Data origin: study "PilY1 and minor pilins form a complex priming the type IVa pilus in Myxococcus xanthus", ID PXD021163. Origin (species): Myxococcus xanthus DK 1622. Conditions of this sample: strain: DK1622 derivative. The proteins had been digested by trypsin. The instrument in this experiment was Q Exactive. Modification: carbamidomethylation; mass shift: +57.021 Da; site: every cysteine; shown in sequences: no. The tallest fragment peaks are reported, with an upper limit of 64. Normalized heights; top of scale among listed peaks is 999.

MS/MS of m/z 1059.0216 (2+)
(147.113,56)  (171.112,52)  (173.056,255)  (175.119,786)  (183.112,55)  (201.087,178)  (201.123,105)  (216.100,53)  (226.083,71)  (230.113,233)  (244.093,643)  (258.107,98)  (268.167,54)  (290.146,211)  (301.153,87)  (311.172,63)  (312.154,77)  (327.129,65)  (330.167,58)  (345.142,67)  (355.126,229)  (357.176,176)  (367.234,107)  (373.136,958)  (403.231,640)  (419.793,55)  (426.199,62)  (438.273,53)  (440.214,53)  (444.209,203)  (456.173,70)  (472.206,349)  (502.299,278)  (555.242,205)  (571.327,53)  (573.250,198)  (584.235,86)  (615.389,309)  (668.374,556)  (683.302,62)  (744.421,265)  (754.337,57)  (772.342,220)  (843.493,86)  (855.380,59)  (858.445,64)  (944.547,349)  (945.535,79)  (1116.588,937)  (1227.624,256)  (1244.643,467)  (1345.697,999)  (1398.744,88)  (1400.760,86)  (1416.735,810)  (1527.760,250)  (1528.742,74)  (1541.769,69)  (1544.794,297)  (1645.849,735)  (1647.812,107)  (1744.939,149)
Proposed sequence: DGAEVTQATQGDTVELVLDR
Probability: 0.99
Modified residues: none; Elemental formula: C87H145N25O36; Theoretical neutral mass: 2116.0284 Da; Cleavages seen: 17 of 19; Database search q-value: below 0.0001; Protein: Alanine--tRNA ligase (alaS, Q1D084); Position in protein: 493-512; Neutral mass: 2116.029 Da; Order taken from the database: D1-G2, G11-D12
Assigned peaks:
(147.113,56) [?]  (171.112,52) [?]  (173.056,255) [b2]  (175.119,786) [y1]  (183.112,55) [VT-H2O internal]  (201.087,178) [AE internal]  (201.123,105) [VT internal]  (216.100,53) [a3]  (226.083,71) [b3-H2O]  (230.113,233) [TQ internal]  (244.093,643) [b3]  (258.107,98) [GAE internal]  (268.167,54) [?]  (290.146,211) [y2]  (301.153,87) [TQA internal]  (311.172,63) [?]  (312.154,77) [EVT-H2O internal]  (327.129,65) [?]  (330.167,58) [EVT internal]  (345.142,67) [a4]  (355.126,229) [b4-H2O]  (357.176,176) [GAEV internal]  (367.234,107) [?]  (373.136,958) [b4]  (403.231,640) [y3]  (419.793,55) [?]  (426.199,62) [?]  (438.273,53) [?]  (440.214,53) [?]  (444.209,203) [a5]  (456.173,70) [?]  (472.206,349) [b5]  (502.299,278) [y4]  (555.242,205) [b6-H2O]  (571.327,53) [?]  (573.250,198) [b6]  (584.235,86) [?]  (615.389,309) [y5]  (668.374,556) [?]  (683.302,62) [b7-H2O]  (744.421,265) [y6]  (754.337,57) [b8-H2O]  (772.342,220) [b8]  (843.493,86) [y7]  (855.380,59) [b9-H2O]  (858.445,64) [?]  (944.547,349) [y8]  (945.535,79) [?]  (1116.588,937) [y10]  (1227.624,256) [y11-NH3]  (1244.643,467) [y11]  (1345.697,999) [y12]  (1398.744,88) [?]  (1400.760,86) [?]  (1416.735,810) [y13]  (1527.760,250) [y14-NH3]  (1528.742,74) [?]  (1541.769,69) [?]  (1544.794,297) [y14]  (1645.849,735) [y15]  (1647.812,107) [?]  (1744.939,149) [?]